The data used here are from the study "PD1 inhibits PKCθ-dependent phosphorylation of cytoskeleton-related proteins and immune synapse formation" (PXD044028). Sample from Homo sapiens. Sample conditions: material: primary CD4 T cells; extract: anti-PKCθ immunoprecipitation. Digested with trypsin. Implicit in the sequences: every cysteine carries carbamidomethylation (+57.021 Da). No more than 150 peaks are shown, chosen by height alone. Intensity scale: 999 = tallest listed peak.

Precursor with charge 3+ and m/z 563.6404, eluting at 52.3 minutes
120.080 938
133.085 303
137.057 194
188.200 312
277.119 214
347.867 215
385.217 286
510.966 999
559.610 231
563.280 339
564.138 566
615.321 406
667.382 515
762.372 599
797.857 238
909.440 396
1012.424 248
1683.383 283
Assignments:
y5: 667.382
b3: 385.217
b6: 762.372
b7: 909.440
b5-H2O: 615.321
internal EF: 277.119
F immonium: 120.080
Hits:
1) RLDFTEFLLM[+15.9949]IFK: 0.90
Mass error: -0.8 ppm | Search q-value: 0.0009 | Source protein: Filaggrin-2 (FLG2, Q5D862) | Organism: Homo sapiens | Precursor neutral mass: 1687.899 Da | Residues whose order the peaks leave open: R1-D3, F4-E6, L9-K13